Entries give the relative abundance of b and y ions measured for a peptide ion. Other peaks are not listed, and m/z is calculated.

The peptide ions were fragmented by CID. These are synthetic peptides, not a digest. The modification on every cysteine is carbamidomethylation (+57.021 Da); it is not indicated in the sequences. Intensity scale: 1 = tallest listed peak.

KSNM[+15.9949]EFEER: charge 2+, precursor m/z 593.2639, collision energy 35
175.119 <0.20> y1, 216.134 <0.05> b2,
303.631 <0.10> b5++, 304.162 <1.00> y2,
330.177 <0.10> b3, 428.679 <0.10> y6++,
433.204 <0.10> y3, 441.687 <0.05> b7++,
477.213 <0.10> b4, 485.700 <0.55> y7++,
506.208 <0.10> b8++, 529.216 <0.40> y8++,
580.273 <0.55> y4, 606.255 <0.10> b5,
709.315 <0.25> y5, 753.324 <0.25> b6,
856.351 <0.15> y6, 882.366 <0.80> b7,
970.393 <0.25> y7, 1011.409 <0.25> b8,
1057.426 <1.00> y8

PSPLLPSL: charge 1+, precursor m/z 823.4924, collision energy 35
282.145 <0.02> b3, 316.187 <0.12> y3,
395.229 <0.20> b4, 429.271 <0.06> y4,
508.313 <1.00> b5, 605.366 <0.05> b6,
639.408 <0.44> y6, 692.398 <0.05> b7,
726.440 <0.01> y7

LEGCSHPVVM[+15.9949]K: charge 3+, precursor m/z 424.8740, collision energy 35
197.112 <0.03> y3++, 243.134 <0.36> b2,
295.173 <0.06> y5++, 342.642 <0.03> b6++,
407.218 <0.05> y7++, 487.233 <0.05> y8++,
515.744 <1.00> y9++, 580.265 <0.48> y10++,
589.338 <0.10> y5, 684.277 <0.03> b6

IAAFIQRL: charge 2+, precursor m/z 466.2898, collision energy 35
185.128 <0.45> b2, 256.166 <0.22> b3,
288.203 <0.16> y2, 374.229 <0.18> y6++,
400.742 <0.46> b7++, 403.234 <0.34> b4,
409.748 <0.07> y7++, 416.262 <0.53> y3,
516.318 <0.26> b5, 529.346 <0.63> y4,
644.377 <0.09> b6, 676.414 <0.48> y5,
747.451 <1.00> y6, 800.478 <0.07> b7,
818.488 <0.12> y7

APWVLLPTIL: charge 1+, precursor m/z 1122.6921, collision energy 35
355.176 <0.01> b3, 443.286 <0.05> y4,
454.245 <0.03> b4, 556.370 <0.04> y5,
567.329 <0.17> b5, 669.455 <0.02> y6,
680.413 <0.88> b6, 777.466 <0.10> b7,
878.513 <0.18> b8, 954.602 <0.03> y8,
991.598 <1.00> b9, 1051.655 <0.02> y9

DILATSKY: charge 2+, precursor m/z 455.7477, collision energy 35
182.081 <0.59> y1, 229.118 <0.51> b2,
310.176 <0.04> y2, 342.202 <0.40> b3,
365.211 <0.16> b7++, 397.208 <0.15> y3,
398.234 <0.04> y7++, 413.239 <0.26> b4,
498.256 <0.41> y4, 514.287 <0.14> b5,
569.293 <0.54> y5, 601.319 <0.15> b6,
682.377 <0.95> y6, 729.414 <1.00> b7

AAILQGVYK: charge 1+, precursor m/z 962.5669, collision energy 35
310.176 <0.24> y2, 369.250 <0.11> b4,
409.245 <0.16> y3, 466.266 <0.96> y4,
497.308 <0.23> b5, 554.330 <0.34> b6,
594.325 <0.49> y5, 653.398 <0.55> b7,
707.409 <1.00> y6, 816.461 <0.54> b8,
820.493 <0.32> y7, 891.530 <0.03> y8

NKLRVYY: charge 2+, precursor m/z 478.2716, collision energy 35
182.081 <0.52> y1, 243.145 <0.14> b2,
345.145 <0.20> y2, 356.229 <0.14> b3,
357.203 <0.02> y5++, 387.735 <0.72> b6++,
421.250 <0.36> y6++, 444.213 <0.02> y3,
512.330 <0.06> b4, 600.314 <0.32> y4,
611.399 <0.18> b5, 713.398 <1.00> y5,
774.462 <0.52> b6

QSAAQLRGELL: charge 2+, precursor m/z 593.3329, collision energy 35
245.186 <0.29> y2, 358.172 <0.14> b4,
431.250 <0.07> y4, 471.244 <0.14> b9++,
486.231 <0.14> b5, 527.786 <1.00> b10++,
587.351 <0.29> y5, 700.435 <0.43> y6,
755.416 <0.07> b7, 828.494 <0.21> y7,
899.531 <0.14> y8, 941.480 <0.14> b9,
970.568 <0.21> y9

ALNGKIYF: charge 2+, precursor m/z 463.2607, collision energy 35
166.086 <0.22> y1, 185.128 <0.29> b2,
299.171 <0.06> b3, 329.150 <0.16> y2,
356.193 <0.02> b4, 371.200 <0.12> y6++,
380.721 <0.05> b7++, 427.742 <0.11> y7++,
442.234 <0.05> y3, 484.288 <0.06> b5,
570.329 <0.03> y4, 597.372 <0.18> b6,
627.350 <0.19> y5, 741.393 <1.00> y6,
760.435 <0.50> b7

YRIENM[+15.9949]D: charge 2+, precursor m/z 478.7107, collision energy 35
281.080 <0.12> y2, 320.172 <0.22> b2,
395.123 <0.28> y3, 397.179 <0.02> y6++,
412.192 <1.00> b6++, 433.256 <0.08> b3,
524.166 <0.03> y4, 562.298 <0.31> b4,
637.250 <0.19> y5, 676.341 <0.20> b5,
823.377 <0.13> b6

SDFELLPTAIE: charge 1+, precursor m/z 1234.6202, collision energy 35
530.282 <0.64> y5, 592.261 <0.04> b5,
643.366 <0.10> y6, 705.345 <0.23> b6,
756.450 <0.02> y7, 802.398 <0.04> b7,
885.493 <0.03> y8, 903.446 <0.05> b8,
974.483 <0.77> b9, 1032.561 <0.03> y9,
1087.567 <1.00> b10

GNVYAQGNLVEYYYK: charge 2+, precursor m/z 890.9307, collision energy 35
271.140 <0.04> b3, 310.176 <0.07> y2,
434.203 <0.07> b4, 473.239 <0.24> y3,
489.253 <0.02> y7++, 505.241 <0.16> b5,
633.299 <0.24> b6, 636.303 <0.44> y4,
674.333 <0.04> y11++, 690.321 <0.05> b7,
755.864 <0.26> y12++, 765.345 <0.53> y5,
804.363 <0.05> b8, 805.398 <0.14> y13++,
864.414 <0.39> y6, 917.448 <0.13> b9,
977.498 <0.18> y7, 1016.516 <0.27> b10,
1091.541 <0.19> y8, 1145.559 <0.24> b11,
1148.562 <1.00> y9, 1276.621 <0.53> y10,
1308.622 <0.26> b12, 1347.658 <0.55> y11,
1471.685 <0.22> b13, 1510.721 <0.16> y12,
1634.749 <0.07> b14